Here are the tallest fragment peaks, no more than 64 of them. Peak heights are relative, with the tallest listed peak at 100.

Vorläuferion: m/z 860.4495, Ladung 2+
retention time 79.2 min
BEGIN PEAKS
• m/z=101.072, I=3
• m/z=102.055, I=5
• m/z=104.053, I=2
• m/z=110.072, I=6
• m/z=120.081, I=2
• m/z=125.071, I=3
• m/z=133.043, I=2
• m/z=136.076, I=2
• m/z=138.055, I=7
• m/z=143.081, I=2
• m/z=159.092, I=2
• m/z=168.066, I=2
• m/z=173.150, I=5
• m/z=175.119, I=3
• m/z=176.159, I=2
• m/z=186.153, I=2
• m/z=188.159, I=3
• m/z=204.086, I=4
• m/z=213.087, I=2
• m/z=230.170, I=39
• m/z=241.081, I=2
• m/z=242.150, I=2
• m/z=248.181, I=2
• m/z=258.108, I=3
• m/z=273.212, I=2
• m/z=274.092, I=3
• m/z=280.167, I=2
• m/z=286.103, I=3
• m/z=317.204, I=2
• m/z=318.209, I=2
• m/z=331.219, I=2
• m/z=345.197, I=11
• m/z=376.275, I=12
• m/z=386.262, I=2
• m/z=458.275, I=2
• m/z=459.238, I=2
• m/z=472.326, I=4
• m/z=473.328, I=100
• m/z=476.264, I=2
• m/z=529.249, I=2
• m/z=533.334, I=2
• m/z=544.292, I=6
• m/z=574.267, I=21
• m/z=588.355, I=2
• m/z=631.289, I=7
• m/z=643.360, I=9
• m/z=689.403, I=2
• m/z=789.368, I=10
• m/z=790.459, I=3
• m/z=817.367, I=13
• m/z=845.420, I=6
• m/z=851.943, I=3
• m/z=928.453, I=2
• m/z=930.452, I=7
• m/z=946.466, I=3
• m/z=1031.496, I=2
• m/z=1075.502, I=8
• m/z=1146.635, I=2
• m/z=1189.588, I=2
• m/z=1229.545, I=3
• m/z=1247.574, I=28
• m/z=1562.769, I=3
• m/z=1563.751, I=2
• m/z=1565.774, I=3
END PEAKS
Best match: (+229.16)-DNDGWITTDPK(+229.16) (confidence 99%)
Modifications: a TMT 6/10/11-plex tag on the N-terminus and a TMT 6/10/11-plex tag on K11 | Mass error: -2.1 ppm | Intensity explained: 66% | Cleavages seen: 10 of 10 | Order not shown by the fragments: none
Annotated peaks:
y1	376.275
y2	473.328
y3	588.355
y4	689.403
y8	1146.635
b1	345.197
b2	459.238
b3	574.267
b4	631.289
b5	817.367
b6	930.452
b7	1031.496
b9	1247.574
a1	317.204
a5	789.368
precursor-NH3^2	851.943
internal-DP	213.087
immonium W	159.092
intact tag	230.170

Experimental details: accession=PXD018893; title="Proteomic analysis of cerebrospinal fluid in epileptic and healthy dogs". The sample is from Canis lupus familiaris. Sample details: material: cerebrospinal fluid. The digesting enzyme was trypsin. The spectra were recorded on Q Exactive Plus.